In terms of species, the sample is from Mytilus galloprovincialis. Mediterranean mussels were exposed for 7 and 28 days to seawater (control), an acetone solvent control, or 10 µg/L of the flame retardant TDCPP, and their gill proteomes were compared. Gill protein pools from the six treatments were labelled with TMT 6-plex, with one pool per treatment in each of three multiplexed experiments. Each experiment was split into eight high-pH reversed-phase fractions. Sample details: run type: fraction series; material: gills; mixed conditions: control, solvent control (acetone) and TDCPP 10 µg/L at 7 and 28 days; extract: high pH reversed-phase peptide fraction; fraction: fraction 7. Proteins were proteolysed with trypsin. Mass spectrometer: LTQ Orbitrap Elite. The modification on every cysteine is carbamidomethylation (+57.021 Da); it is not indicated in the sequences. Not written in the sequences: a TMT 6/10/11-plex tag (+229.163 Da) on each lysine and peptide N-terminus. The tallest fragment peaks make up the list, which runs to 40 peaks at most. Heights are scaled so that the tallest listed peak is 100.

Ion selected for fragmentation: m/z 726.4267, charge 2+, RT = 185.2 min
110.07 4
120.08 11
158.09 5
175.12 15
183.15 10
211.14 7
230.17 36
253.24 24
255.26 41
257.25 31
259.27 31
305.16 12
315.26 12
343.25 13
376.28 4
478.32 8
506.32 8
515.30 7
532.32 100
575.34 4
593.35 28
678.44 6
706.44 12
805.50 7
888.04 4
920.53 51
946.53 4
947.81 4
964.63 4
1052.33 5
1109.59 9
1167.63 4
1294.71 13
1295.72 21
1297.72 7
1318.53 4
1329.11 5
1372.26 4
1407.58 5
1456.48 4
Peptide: LYSIVDPIFR
Certainty: very strong
Molecular formula: C67[13C]4H111N14[15N]O17
Monoisotopic mass: 1450.8387 Da
Error: +0.1 ppm
Matched intensity: 63%
Bonds covered: 7 of 9
Source protein: Uncharacterized protein (MGAL_10B061250, A0A8B6HAA0)
Protein positions: 255-264
Organism: Mytilus galloprovincialis
Observed mass: 1450.839 Da
Stretches of unproven order: P7-F9
Assignments:
imm F: 120.08
y(1)-NH3: 158.09
y(1): 175.12
int. PI-CO: 183.15
int. PI: 211.14
intact tag: 230.17
y(2)-NH3: 305.16
a(1): 315.26
b(1): 343.25
a(2): 478.32
b(2): 506.32
y(4)-NH3: 515.30
y(4): 532.32
b(3)-H2O: 575.34
b(3): 593.35
a(4): 678.44
b(4): 706.44
b(5): 805.50
b(6): 920.53
y(8): 946.53
y(9): 1109.59